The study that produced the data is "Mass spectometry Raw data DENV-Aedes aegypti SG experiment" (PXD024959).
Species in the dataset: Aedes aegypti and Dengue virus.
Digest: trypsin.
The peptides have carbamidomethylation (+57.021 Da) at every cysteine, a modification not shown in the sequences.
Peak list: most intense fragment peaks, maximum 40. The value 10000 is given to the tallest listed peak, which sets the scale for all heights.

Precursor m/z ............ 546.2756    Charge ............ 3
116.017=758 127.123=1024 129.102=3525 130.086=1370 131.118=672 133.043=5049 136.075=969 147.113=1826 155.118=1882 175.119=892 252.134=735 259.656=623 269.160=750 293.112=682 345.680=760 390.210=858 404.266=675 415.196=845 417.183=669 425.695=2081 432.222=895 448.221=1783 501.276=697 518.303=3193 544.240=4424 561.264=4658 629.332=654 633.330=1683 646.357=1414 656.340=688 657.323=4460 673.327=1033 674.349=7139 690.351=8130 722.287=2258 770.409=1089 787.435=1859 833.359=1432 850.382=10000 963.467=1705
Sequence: [Delta:H(2)C(2)]-KNYELLCGDNTRK, 90%
Mass error: +0.7 ppm
Matched intensity: 90%
Cleavages seen: 10 of 12
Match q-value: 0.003
From protein: Serotransferrin (TF, Q29443)
Residues: 244-256
Taxon: Bos taurus
Measured neutral mass: 1635.805 Da
Ions assigned: {"a1": 127.123, "y1-H2O": 129.102, "y1-NH3": 130.086, "immonium C(cam)": 133.043, "immonium Y": 136.075, "y1": 147.113, "b1": 155.118, "b2-NH3": 252.134, "y4^2": 259.656, "b2": 269.160, "YE internal": 293.112, "y6^2": 345.680, "b3-NH3": 415.196, "y7-NH3^2": 417.183, "y7^2": 425.695, "b3": 432.222, "y4-NH3": 501.276, "y4": 518.303, "b4-NH3": 544.240, "b4": 561.264, "y5": 633.330, "a5": 646.357, "b5-H2O": 656.340, "b5-NH3": 657.323, "y6-NH3": 673.327, "b5": 674.349, "y6": 690.351, "b6-NH3": 770.409, "b6": 787.435, "y7-NH3": 833.359, "y7": 850.382, "y8": 963.467}